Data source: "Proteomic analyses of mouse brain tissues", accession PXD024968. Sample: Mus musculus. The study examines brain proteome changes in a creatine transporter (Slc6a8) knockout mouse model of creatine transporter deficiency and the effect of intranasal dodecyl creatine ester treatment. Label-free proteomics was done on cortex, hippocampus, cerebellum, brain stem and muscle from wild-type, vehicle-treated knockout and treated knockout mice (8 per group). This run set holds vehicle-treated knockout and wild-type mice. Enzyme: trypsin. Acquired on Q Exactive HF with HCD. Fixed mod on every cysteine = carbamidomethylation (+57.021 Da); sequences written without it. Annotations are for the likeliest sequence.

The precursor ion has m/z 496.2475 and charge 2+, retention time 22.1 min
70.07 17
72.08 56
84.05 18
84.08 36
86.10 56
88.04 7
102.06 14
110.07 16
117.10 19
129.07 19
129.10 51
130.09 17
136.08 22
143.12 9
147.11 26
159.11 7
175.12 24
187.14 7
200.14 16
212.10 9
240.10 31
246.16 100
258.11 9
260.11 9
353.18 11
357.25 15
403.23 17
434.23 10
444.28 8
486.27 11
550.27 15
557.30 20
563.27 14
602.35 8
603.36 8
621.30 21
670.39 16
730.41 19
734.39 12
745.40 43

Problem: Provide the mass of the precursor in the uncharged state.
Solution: 990.480 Da, where the mass equals 2 times (m/z − 1.00728).

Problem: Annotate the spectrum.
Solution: 72.08 (imm(V)), 84.05 (imm(E-H2O)), 86.10 (imm(L/I)), 102.06 (a(1)), 175.12 (y(1)), 240.10 (b(2)-H2O), 258.11 (b(2)), 353.18 (b(3)-H2O), 403.23 (y(3)), 486.27 (y(4)-CH4SO), 550.27 (y(4)), 557.30 (y(5)-CH4SO), 621.30 (y(5)), 670.39 (y(6)-CH4SO), 734.39 (y(6))

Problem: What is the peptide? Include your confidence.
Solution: EQLAM[+15.9949]VER, probability 99%
Further peaks fit a co-eluting peptide: VCGASASPLK [z=2] - 147.11 (y(1)), 260.11 (b(2)), 357.25 (y(3)), 444.28 (y(4)), 602.35 (y(6)), 730.41 (y(8))